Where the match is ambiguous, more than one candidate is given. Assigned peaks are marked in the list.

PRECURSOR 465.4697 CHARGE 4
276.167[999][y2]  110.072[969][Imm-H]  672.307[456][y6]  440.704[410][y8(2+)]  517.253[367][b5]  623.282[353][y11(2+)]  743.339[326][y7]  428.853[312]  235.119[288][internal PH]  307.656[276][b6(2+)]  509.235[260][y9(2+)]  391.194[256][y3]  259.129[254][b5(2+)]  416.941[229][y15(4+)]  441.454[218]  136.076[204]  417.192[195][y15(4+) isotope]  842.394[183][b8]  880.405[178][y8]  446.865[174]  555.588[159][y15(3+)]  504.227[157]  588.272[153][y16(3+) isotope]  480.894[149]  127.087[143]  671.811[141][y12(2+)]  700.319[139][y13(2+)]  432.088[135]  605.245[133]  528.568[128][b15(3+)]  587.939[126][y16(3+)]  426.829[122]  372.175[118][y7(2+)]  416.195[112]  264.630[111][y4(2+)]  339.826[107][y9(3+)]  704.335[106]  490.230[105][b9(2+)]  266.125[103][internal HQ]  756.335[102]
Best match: PPHQGPPMHHASGHDTR (confidence 0.99)
Mods: none
Calculated monoisotopic mass: 1857.8441 Da
Source protein: Cleavage stimulation factor subunit 2 tau variant (CSTF2T, Q9H0L4)
Position in protein: 357-373
Taxon: Homo sapiens
Measured neutral mass: 1857.850 Da
Order not fixed by the main ion series: H3-Q4, P7-M8, S12-G13, T16-R17

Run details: Organism of origin: Homo sapiens. Precursors were fragmented using HCD.